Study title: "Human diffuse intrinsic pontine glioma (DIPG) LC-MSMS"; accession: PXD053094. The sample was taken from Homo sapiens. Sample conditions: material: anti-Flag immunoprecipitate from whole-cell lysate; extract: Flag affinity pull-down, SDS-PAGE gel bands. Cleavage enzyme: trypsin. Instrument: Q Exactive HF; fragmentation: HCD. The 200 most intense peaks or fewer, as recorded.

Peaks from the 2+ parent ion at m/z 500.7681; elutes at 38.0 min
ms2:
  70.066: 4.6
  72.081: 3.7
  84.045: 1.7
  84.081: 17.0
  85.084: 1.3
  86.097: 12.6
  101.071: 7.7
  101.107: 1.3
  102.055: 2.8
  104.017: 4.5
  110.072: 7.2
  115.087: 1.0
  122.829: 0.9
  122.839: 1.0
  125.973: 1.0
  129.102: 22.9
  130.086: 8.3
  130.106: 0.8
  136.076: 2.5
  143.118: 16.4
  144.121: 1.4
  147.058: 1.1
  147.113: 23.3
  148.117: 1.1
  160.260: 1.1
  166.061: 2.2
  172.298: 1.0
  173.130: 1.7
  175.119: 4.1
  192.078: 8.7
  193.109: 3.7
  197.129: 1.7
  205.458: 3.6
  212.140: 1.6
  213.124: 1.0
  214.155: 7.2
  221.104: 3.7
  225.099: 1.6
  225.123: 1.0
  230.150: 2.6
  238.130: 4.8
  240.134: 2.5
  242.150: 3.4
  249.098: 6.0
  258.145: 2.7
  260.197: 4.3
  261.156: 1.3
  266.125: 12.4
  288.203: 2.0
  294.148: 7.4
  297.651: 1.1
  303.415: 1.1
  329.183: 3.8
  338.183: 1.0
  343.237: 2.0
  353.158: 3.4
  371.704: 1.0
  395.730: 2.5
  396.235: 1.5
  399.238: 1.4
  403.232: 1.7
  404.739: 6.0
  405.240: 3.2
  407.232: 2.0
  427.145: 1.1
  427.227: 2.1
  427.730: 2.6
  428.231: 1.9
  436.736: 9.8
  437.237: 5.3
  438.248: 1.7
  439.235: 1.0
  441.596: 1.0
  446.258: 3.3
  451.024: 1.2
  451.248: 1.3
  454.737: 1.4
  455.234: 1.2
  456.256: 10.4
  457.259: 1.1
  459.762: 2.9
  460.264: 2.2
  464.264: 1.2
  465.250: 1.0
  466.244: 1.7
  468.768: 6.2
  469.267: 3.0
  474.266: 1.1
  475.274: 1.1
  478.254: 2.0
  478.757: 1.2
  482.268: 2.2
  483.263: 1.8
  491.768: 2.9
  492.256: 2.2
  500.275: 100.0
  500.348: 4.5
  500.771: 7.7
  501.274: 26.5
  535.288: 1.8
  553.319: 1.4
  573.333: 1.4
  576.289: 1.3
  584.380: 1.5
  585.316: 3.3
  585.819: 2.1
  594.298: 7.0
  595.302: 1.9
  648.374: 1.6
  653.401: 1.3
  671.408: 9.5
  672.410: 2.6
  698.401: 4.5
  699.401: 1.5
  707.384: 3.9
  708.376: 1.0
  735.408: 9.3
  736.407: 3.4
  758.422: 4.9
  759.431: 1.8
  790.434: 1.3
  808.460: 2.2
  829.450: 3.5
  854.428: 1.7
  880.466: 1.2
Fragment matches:
| m/z | ion |
|---|---|
| 147.11 | y1+ +K |
| 294.15 | y2+ +M[+15.9949] |
| 407.23 | y3+ +I |
| 535.29 | y4+ +Q |
| 648.37 | y5+ +I |
| 735.41 | y6+ +S |
| 436.74 | y7++ +H |
| 266.13 | b2+ +[+57.0215]-AH |
| 353.16 | b3+ +S |
| 466.24 | b4+ +I |
| 594.30 | b5+ +Q |
| 297.65 | b5++ |
| 707.38 | b6+ +I |
| 854.43 | b7+ +M[+15.9949] |
| 129.10 | y1-H2O+ |
| 130.09 | y1-NH3+ |
| 230.15 | y2-CH4SO+ |
| 343.24 | y3-CH4SO+ |
| 584.38 | y5-CH4SO+ |
| 671.41 | y6-CH4SO+ |
| 404.74 | y7-CH4SO++ |
| 427.73 | y7-H2O++ |
| 576.29 | b5-H2O+ |
| 101.07 | a1+ |
| 238.13 | a2+ |
| 438.25 | a4+ |
| 468.77 | p-CH4SO++ |
| 492.26 | p-NH3++ |
| 329.18 | int SIQ |
| 338.18 | int HSI |
| 84.05 | Imm-Q-NH3 |
| 84.08 | Imm-K-NH3 |
| 86.10 | Imm-L/I |
| 101.11 | Imm-K |
| 110.07 | Imm-H |
| 85.08 | Imm-K-NH3 iso1 |
| 130.11 | y1-H2O+ iso1 |
| 148.12 | y1+ iso1 |
| 405.24 | y7-CH4SO++ iso1 |
| 428.23 | y7-H2O++ iso1 |
| 437.24 | y7++ iso1 |
| 469.27 | p-CH4SO++ iso1 |
| 595.30 | b5+ iso1 |
| 672.41 | y6-CH4SO+ iso1 |
| 736.41 | y6+ iso1 |
Peptide: [+57.0215]-AHSIQIM[+15.9949]K, fair, 65%; alternatively something else, speculative, 35%
Observed mass: 999.522 Da